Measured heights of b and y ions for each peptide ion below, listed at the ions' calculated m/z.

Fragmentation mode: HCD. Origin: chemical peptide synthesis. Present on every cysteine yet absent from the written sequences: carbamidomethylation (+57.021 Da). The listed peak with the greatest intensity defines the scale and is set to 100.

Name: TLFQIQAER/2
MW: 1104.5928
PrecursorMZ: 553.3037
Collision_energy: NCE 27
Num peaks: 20
175.119 7 y1+
215.139 77 b2+
252.132 1 y4++
304.162 5 y2+
308.674 1 y5++
362.207 12 b3+
372.704 4 y6++
375.199 18 y3+
446.238 54 y7++
490.266 10 b4+
502.780 4 y8++
503.257 46 y4+
603.350 4 b5+
616.341 69 y5+
731.409 1 b6+
744.400 52 y6+
802.446 1 b7+
891.468 100 y7+
931.488 1 b8+
1004.552 1 y8+

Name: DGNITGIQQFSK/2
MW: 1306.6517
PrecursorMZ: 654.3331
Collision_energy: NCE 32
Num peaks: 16
147.113 8 y1+
173.056 16 b2+
234.145 11 y2+
287.099 74 b3+
381.213 15 y3+
400.183 6 b4+
454.745 1 y8++
501.230 5 b5+
509.272 12 y4+
558.252 1 b6+
637.330 19 y5+
671.336 2 b7+
750.414 8 y6+
807.436 58 y7+
908.484 100 y8+
1021.568 11 y9+

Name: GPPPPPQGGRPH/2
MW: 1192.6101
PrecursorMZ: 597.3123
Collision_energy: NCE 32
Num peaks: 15
155.081 62 b2+
252.134 25 b3+
349.187 14 b4+
374.696 7 y7++
423.222 32 y8++
446.240 3 b5+
471.749 28 y9++
520.275 76 y10++
523.274 3 y5+
568.802 4 y11++
651.332 2 y6+
748.385 12 y7+
845.438 47 y8+
942.490 100 y9+
1039.543 93 y10+

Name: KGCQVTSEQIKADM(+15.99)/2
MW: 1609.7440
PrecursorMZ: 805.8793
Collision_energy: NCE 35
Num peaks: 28
166.053 65 y1+
186.124 10 b2+
281.080 44 y2+
346.154 20 b3+
352.117 33 y3+
445.705 6 b8++
474.213 12 b4+
480.212 100 y4+
509.735 5 b9++
566.277 4 b10++
573.281 48 b5+
593.296 23 y5+
630.324 4 b11++
665.843 65 b12++
674.329 30 b6+
713.321 2 y12++
721.355 8 y6+
723.356 62 b13++
761.361 18 b7+
850.398 6 y7+
890.404 33 b8+
937.430 11 y8+
1018.462 72 b9+
1038.477 17 y9+
1131.546 56 b10+
1137.546 7 y10+
1259.641 7 b11+
1330.678 2 b12+

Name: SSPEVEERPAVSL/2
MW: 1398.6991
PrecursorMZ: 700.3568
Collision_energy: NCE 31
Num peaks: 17
132.102 6 y1+
219.134 23 y2+
272.124 2 b3+
401.167 7 b4+
486.292 5 y5+
591.293 2 b11++
613.325 100 y11++
634.810 3 b12++
642.393 7 y6+
771.436 14 y7+
900.479 35 y8+
914.421 7 b8+
999.547 37 y9+
1082.511 3 b10+
1128.589 13 y10+
1181.580 8 b11+
1225.642 11 y11+

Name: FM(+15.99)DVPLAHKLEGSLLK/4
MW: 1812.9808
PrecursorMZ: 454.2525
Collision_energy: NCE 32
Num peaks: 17
147.113 64 y1+
187.144 12 y3++
260.197 29 y2+
295.111 38 b2+
410.138 57 b3+
435.934 43 y12+++
444.282 18 y8++
509.206 86 b4+
512.811 59 y9++
517.334 32 y5+
548.330 77 y10++
604.872 31 y11++
646.377 22 y6+
653.398 100 y12++
759.461 49 y7+
760.446 27 y14++
887.556 41 y8+

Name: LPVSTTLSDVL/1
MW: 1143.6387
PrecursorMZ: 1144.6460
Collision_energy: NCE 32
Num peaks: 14
211.144 68 b2+
231.170 5 y2+
310.213 57 b3+
397.245 48 b4+
433.229 3 y4+
498.292 32 b5+
546.313 3 y5+
599.340 77 b6+
647.361 2 y6+
712.424 26 b7+
799.456 15 b8+
914.483 100 b9+
1013.551 18 b10+
1031.562 5 y10+

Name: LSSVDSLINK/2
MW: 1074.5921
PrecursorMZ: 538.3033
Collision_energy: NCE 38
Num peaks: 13
147.113 98 y1+
201.123 100 b2+
261.156 83 y2+
374.240 47 y3+
438.245 13 y8++
487.324 20 y4+
502.251 13 b5+
574.356 48 y5+
589.283 13 b6+
689.383 64 y6+
788.451 28 y7+
875.483 61 y8+
962.515 60 y9+

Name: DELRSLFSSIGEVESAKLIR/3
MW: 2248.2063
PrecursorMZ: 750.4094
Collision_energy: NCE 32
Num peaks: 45
175.119 49 y1+
245.077 22 b2+
265.195 6 y4++
288.203 20 y2+
300.713 5 y5++
344.229 45 y6++
357.693 6 b6++
358.161 4 b3+
401.287 38 y3+
408.751 42 y7++
431.227 20 b7++
458.285 68 y8++
474.743 11 b8++
514.262 6 b4+
518.259 11 b9++
522.806 21 y9++
529.382 34 y4+
551.317 63 y10++
574.801 3 b10++
600.419 34 y5+
601.294 5 b5+
603.312 14 b11++
607.859 16 y11++
651.375 5 y12++
667.833 7 b12++
687.451 81 y6+
694.891 5 y13++
714.378 27 b6+
717.367 2 b13++
768.425 2 y14++
816.494 100 y7+
824.967 1 y15++
861.446 24 b7+
868.483 1 y16++
915.562 41 y8+
924.971 1 b17++
946.534 1 y17++
948.479 16 b8+
981.513 3 b18++
1003.076 1 y18++
1035.510 47 b9+
1038.055 1 b19++
1044.605 13 y9+
1101.626 27 y10+
1148.595 2 b10+

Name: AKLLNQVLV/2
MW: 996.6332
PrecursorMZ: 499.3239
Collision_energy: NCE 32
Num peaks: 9
118.086 42 y1+
200.139 22 b2+
231.170 95 y2+
334.708 34 b6++
426.307 18 b4+
540.350 16 b5+
668.409 93 b6+
767.477 100 b7+
880.561 24 b8+

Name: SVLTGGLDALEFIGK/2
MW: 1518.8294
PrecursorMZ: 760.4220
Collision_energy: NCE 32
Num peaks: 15
147.113 36 y1+
187.108 100 b2+
204.134 32 y2+
300.192 27 b3+
317.218 18 y3+
401.239 16 b4+
464.287 23 y4+
593.329 20 y5+
706.413 18 y6+
777.451 23 y7+
892.477 27 y8+
1062.583 24 y10+
1119.604 91 y11+
1220.652 64 y12+
1333.736 17 y13+

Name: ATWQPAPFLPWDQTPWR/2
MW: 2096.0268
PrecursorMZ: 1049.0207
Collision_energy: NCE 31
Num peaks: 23
173.092 2 b2+
175.119 6 y1+
359.171 6 b3+
458.251 14 y3+
487.230 11 b4+
543.262 3 y8++
559.299 7 y4+
584.283 2 b5+
599.804 2 y9++
655.320 6 b6+
687.357 27 y5+
721.864 17 y11++
757.383 2 y12++
802.384 3 y6+
805.909 11 y13++
988.464 3 y7+
1012.525 2 b9+
1085.516 100 y8+
1198.600 17 y9+
1345.669 3 y10+
1442.722 71 y11+
1513.759 9 y12+
1610.811 88 y13+

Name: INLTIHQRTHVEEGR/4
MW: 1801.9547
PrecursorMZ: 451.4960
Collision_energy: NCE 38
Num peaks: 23
175.119 16 y1+
181.095 1 y3++
228.134 26 b2+
232.140 46 y2+
295.151 1 y5++
361.183 24 y3+
363.680 4 y6++
414.204 2 y7++
416.878 44 y10+++
454.573 9 y11+++
488.255 8 y12+++
490.226 29 y4+
492.254 14 y8++
525.950 4 y13+++
556.284 56 y9++
589.294 25 y5+
624.813 100 y10++
681.355 44 y11++
726.353 11 y6+
731.879 64 y12++
788.421 4 y13++
827.401 13 y7+
983.502 1 y8+

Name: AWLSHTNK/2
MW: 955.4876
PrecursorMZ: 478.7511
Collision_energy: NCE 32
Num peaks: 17
147.113 12 y1+
250.135 2 y4++
258.124 85 b2+
261.156 9 y2+
293.651 2 y5++
298.153 1 b5++
350.193 7 y6++
362.203 24 y3+
371.208 3 b3+
443.233 13 y7++
499.262 19 y4+
586.294 61 y5+
595.299 1 b5+
696.346 1 b6+
699.378 100 y6+
810.389 1 b7+
885.458 5 y7+